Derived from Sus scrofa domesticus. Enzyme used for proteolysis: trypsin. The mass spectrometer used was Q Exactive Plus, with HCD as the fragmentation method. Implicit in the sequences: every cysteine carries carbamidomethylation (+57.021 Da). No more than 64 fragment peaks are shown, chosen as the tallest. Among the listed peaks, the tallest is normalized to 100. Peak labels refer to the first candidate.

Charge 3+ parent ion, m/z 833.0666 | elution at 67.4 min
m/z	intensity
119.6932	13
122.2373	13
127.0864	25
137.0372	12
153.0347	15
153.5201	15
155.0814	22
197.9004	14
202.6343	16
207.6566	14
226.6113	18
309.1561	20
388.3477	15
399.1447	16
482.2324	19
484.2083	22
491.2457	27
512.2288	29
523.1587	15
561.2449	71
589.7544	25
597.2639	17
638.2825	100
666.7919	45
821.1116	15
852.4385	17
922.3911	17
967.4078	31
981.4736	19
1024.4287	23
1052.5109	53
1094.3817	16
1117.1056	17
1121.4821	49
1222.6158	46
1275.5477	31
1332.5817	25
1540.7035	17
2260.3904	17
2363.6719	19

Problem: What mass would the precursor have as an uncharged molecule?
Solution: Result 2496.178 Da; calc: (m/z − 1.00728) × 3.

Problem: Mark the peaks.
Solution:
* 482.23 = y4
* 597.26 = y5 +D
* 967.41 = y9
* 484.21 = y9 2+
* 1024.43 = y10 +G
* 1121.48 = y11 +P
* 561.24 = y11 2+
* 589.75 = y12 2+ +G
* 1275.55 = y13 +P
* 638.28 = y13 2+
* 1332.58 = y14 +G
* 666.79 = y14 2+
* 399.14 = b3 +THC
* 512.23 = b4 +L
* 852.44 = b7 +VLQ
* 981.47 = b8 +E
* 491.25 = b8 2+
* 1052.51 = b9 +A
* 1222.62 = b11 +LG
* 127.09 = internal-GP-CO
* 155.08 = internal-GP
* 309.16 = internal-GPGP

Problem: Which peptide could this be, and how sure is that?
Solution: THCLVLQEALGPGPGPTGDDGYSR
P(correct): 99%

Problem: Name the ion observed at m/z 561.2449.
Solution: m/z 561.2449 is assigned as y11 2+, that is, the last 11 residues (PGPTGDDGYSR), charge 2+.

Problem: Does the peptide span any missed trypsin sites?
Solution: Zero.

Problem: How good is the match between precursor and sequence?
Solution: The m/z should be 833.0641 in theory, so the error is +3.1 ppm.

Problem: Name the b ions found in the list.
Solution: b3, b4, b7, b8, b9 and b11.